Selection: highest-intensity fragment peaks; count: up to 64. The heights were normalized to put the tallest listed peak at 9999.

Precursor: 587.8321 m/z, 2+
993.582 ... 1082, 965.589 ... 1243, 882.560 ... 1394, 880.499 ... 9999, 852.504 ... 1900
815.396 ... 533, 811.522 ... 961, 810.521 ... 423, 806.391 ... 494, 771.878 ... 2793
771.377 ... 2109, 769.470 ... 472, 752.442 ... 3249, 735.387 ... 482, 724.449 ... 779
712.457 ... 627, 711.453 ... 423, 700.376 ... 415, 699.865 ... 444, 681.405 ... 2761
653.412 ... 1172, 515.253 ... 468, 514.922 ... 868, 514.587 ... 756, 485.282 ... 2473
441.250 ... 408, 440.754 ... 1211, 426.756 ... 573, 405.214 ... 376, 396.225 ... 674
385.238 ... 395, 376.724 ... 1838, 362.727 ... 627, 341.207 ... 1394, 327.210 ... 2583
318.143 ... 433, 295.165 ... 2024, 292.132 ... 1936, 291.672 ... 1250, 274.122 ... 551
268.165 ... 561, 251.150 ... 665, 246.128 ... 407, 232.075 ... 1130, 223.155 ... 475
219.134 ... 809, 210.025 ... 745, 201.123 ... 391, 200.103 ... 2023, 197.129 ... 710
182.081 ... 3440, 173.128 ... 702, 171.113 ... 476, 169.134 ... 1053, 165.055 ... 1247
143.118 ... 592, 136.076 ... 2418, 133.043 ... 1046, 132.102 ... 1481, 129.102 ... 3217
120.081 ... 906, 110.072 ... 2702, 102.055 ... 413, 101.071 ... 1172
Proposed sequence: IRSQPVAQIY
Assignment confidence: firm
Alternative assignments: none
Calculated monoisotopic mass: 1173.6506 Da; Bond coverage: 6 of 9; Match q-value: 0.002; Protein's organism: Homo sapiens; Order taken from the database: I1-Q4
Identified fragments: 101.071: imm Q, 136.076: imm Y, 182.081: y1, 268.165: internal-PVA, 291.672: b5++, 295.165: y2, 341.207: b6++, 376.724: b7++, 396.225: internal-QPVA, 405.214: y3-H2O, 440.754: b8++, 485.282: b4, 653.412: a6, 681.405: b6, 724.449: a7, 752.442: b7, 852.504: a8, 880.499: b8, 965.589: a9, 993.582: b9

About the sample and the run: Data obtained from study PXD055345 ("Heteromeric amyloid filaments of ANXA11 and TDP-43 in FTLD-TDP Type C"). Species sampled: Homo sapiens. Sample conditions: material: prefrontal cortex, sarkosyl-insoluble filament extract; clinical group: FTLD-TDP type C; extract: sarkosyl-insoluble, chymotrypsin digest; fraction: 3. The protease here was chymotrypsin. Instrument: Q Exactive Plus, HCD.